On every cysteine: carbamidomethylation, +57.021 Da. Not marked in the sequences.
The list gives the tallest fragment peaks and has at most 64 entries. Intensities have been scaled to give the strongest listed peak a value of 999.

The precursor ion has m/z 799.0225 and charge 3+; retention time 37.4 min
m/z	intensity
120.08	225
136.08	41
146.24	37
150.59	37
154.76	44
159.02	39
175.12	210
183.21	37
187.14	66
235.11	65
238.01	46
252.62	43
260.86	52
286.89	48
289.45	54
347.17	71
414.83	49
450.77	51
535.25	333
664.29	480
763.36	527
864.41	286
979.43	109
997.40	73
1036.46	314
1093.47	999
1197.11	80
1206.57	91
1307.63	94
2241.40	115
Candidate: FSSSASYTGAETLGGN[Deamidated]TVESTGDR
Match probability: 99%
Other candidates: -
Mods: deamidation on N16 | Share of listed intensity explained: 82% | From protein: Tumor necrosis factor receptor superfamily member 27 (EDA2R, Q9HAV5) | Observed mass: 2394.046 Da | Residues the ladder does not order: F1-S2, S3-E11, S20-T21, G22-D23
Ions assigned: 120.08 is imm F, 136.08 is imm Y, 175.12 is y1, 235.11 is b2, 347.17 is y3, 535.25 is y5, 664.29 is y6, 763.36 is y7, 864.41 is y8, 979.43 is y9, 1036.46 is y10, 1093.47 is y11, 1206.57 is y12, 1307.63 is y13

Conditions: The sample was sourced from Homo sapiens. Proteins were cut into peptides with trypsin. The fragments were produced by HCD.